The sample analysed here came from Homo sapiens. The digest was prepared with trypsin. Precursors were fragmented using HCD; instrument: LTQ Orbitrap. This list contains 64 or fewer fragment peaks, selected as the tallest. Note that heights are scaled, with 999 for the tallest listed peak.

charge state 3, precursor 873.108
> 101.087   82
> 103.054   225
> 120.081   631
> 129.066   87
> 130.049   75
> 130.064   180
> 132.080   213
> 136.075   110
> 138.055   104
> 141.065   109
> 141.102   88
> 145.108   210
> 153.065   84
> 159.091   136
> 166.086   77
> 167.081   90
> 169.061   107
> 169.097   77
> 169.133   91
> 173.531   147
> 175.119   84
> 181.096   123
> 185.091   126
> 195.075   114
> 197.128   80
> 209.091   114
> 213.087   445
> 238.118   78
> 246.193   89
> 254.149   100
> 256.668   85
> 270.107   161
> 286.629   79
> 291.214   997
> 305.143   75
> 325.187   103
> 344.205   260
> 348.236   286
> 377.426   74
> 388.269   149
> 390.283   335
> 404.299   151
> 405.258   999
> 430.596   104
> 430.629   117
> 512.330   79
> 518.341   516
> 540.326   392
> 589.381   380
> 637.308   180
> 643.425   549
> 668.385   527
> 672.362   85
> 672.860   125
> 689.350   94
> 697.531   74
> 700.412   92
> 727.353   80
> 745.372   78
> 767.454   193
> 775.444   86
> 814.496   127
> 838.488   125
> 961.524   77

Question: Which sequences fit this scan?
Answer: [iTRAQ4plex]-AQPVQVAEGSEPDGFWE[Carbamidomethyl]ALGGK[iTRAQ4plex], probability 0.90

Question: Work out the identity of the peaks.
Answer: 120.081 Imm-F; 145.108 intact tag; 159.091 Imm-W; 169.133 PV-CO internal; 185.091 PD-CO internal; 197.128 PV internal; 213.087 PD internal; 270.107 PDG internal; 291.214 y1; 325.187 QPV internal; 344.205 b2; 348.236 y2; 405.258 y3; 512.330 a4; 518.341 y4; 540.326 b4; 589.381 y5; 668.385 b5; 689.350 y11++; 767.454 b6; 775.444 y6; 838.488 b7; 961.524 y7

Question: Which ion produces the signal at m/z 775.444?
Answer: At m/z 775.444: y6, corresponding to the last 6 residues (EALGGK), charge 1+.

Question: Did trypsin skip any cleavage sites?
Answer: Count: 0.

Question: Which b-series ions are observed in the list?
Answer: b2, b4, b5, b6 and b7.

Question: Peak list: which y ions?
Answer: y1, y2, y3, y4, y5, y6, y7 and y11.